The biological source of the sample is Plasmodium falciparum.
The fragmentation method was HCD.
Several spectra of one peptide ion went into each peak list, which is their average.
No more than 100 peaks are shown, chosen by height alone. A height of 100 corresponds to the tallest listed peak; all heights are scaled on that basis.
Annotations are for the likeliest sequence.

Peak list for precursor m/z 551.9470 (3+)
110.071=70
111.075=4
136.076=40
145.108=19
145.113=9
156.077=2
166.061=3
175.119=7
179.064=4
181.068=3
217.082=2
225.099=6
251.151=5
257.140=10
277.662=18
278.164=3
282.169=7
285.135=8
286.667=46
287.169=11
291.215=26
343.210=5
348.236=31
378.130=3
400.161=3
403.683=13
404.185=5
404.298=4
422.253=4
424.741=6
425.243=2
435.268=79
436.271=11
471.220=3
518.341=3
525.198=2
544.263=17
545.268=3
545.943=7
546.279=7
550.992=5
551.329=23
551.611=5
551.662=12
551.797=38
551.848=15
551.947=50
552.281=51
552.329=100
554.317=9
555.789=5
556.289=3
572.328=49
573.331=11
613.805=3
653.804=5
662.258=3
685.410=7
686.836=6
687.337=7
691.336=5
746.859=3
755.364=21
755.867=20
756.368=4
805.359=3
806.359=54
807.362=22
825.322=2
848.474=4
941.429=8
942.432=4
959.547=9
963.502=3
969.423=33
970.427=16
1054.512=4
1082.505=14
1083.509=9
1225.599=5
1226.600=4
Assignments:
110.071  immonium H
111.075  immonium H 13C
136.076  immonium Y
145.108  whole tag
225.099  int(HS)
251.151  int(IH)
277.662  y4-H2O++
278.164  y4-H2O++ 13C
282.169  b1+
286.667  y4++
287.169  y4++ 13C
291.215  y1+
343.210  y5++
348.236  y2+
378.130  int(DFD)
403.683  b5++
404.185  b5++ 13C
424.741  y6++
425.243  y6++ 13C
435.268  y3+
436.271  y3+ 13C
525.198  int(FDFD)
544.263  b3+
545.268  b3+ 13C
545.943  precursor-H2O+++
546.279  precursor-H2O+++ 13C
551.947  precursor+++
552.281  precursor+++ 13C
554.317  y4-H2O+
555.789  y8++
556.289  y8++ 13C
572.328  y4+
573.331  y4+ 13C
653.804  b9++
685.410  y5+
686.836  y10++
687.337  y10++ 13C
691.336  b4+
806.359  b5+
807.362  b5+ 13C
848.474  y6+
941.429  a6+
942.432  a6+ 13C
963.502  y7+
969.423  b6+
970.427  b6+ 13C
1054.512  a7+
1082.505  b7+
1083.509  b7+ 13C
1225.599  y9+
1226.600  y9+ 13C
Suggested sequence: (itraq4)-HFDFDYIHSGK(itraq4) (prob. 99%)
Matched intensity: 72% | Bond coverage: 10 of 10